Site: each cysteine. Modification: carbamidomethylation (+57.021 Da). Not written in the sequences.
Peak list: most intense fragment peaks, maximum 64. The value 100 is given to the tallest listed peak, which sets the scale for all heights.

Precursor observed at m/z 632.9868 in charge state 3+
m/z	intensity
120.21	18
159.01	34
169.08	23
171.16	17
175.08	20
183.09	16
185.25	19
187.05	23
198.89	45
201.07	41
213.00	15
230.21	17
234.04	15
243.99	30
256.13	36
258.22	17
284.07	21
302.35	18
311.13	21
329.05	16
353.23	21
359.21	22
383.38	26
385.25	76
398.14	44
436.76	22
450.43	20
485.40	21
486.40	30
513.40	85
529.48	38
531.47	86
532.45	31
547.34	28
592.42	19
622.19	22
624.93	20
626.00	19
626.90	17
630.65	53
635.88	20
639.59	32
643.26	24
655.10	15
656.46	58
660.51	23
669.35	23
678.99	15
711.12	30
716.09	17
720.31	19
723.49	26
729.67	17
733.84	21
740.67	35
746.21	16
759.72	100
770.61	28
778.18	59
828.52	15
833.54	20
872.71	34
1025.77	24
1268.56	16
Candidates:
- LAAEQPWNDIEVGDIAR, probability 0.99
Mods: none
Chemical formula: C83H129N23O28
Calculated mass: 1895.9377 Da
Precursor error: +0.4 ppm
Explained intensity: 37%
Bond coverage: 9 of 16
Protein match: Putative transcriptional regulator, TetR family (KEC54_21235, A0A1P8QQF8)
Location: 44-60
Precursor neutral mass: 1895.939 Da
Fragment matches:
ion	m/z
imm. W	159.01
y1	175.08
b2	185.25
b3	256.13
y3	359.21
b4	385.25
y8(2+)	436.76
a5 or y9-H2O(2+)	485.40
b5 or b9(2+)	513.40
y5	531.47
y5 iso1	532.45
b6-H2O	592.42
y6	630.65
y7	759.72
y8	872.71
b9	1025.77

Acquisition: Source organism: Methylorubrum extorquens PA1. The sample: strain: PA1; material: bacterial cells. The protease here was trypsin. MS instrument: Orbitrap Fusion | fragmentation: HCD. MS2 resolution: low (0.5 m/z tolerance).